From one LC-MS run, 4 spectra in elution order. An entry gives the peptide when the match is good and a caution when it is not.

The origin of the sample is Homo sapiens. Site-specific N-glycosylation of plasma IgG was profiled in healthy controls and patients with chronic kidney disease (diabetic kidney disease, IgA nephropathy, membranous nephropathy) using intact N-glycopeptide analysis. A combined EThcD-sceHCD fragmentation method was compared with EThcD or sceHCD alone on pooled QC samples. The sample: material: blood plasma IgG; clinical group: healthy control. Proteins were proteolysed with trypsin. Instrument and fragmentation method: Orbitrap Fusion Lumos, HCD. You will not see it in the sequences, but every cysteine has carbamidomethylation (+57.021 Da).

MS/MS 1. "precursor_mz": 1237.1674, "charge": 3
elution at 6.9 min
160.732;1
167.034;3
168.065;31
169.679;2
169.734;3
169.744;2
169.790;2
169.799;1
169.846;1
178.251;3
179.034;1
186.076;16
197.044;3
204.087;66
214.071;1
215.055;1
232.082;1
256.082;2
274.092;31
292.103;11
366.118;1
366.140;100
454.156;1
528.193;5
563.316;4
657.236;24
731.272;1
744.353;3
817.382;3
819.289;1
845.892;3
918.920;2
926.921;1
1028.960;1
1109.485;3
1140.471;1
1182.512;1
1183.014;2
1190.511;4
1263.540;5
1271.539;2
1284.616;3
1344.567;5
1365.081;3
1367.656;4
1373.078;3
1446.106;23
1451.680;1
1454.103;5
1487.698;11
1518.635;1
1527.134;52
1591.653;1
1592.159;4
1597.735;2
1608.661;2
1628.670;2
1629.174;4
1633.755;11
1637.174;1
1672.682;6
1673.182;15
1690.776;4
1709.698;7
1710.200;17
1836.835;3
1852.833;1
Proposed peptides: no confident match

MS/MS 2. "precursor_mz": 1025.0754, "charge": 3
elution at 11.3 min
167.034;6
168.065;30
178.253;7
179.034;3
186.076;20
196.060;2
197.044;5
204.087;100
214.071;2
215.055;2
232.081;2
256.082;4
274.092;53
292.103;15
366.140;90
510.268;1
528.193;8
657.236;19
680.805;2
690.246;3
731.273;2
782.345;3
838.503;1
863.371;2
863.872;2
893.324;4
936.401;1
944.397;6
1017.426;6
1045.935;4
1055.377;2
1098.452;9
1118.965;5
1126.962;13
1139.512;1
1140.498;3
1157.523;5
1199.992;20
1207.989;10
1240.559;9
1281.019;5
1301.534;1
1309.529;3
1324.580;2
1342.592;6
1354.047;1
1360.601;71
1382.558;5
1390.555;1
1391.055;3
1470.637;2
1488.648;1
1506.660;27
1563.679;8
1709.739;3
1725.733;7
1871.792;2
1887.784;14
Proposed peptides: no peptide assigned

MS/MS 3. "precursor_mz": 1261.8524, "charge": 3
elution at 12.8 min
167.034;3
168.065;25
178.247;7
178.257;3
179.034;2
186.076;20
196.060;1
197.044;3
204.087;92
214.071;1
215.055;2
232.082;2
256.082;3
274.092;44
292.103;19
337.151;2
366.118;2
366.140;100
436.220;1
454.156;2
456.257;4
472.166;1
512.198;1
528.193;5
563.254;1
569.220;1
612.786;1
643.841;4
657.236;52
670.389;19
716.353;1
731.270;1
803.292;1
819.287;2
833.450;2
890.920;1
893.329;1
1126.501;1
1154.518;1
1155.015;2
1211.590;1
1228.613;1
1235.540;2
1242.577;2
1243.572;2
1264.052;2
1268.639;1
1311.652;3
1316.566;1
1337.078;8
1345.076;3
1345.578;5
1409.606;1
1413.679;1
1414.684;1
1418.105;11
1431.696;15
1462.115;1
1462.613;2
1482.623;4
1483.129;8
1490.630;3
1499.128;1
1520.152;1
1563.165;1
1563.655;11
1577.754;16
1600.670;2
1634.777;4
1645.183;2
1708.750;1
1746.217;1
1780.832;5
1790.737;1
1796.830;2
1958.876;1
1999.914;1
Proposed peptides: none found

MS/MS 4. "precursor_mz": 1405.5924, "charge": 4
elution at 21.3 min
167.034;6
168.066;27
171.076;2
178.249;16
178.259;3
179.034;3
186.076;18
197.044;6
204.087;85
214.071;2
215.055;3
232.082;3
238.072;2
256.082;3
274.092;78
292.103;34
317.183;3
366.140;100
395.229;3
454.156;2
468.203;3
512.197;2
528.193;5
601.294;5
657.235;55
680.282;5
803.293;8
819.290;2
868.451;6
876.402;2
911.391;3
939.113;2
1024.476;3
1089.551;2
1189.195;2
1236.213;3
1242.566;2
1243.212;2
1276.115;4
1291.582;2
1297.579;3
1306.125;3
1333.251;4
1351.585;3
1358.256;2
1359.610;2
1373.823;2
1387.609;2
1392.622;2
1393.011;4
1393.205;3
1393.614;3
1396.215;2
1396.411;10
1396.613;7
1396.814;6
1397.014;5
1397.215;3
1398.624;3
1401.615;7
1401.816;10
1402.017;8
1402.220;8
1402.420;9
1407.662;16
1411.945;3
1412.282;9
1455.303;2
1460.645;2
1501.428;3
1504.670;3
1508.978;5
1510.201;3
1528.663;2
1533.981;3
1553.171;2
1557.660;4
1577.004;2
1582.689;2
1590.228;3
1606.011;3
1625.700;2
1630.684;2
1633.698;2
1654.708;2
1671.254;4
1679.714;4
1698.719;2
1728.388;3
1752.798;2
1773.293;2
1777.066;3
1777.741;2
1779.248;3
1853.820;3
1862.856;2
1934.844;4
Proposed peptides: no reliable match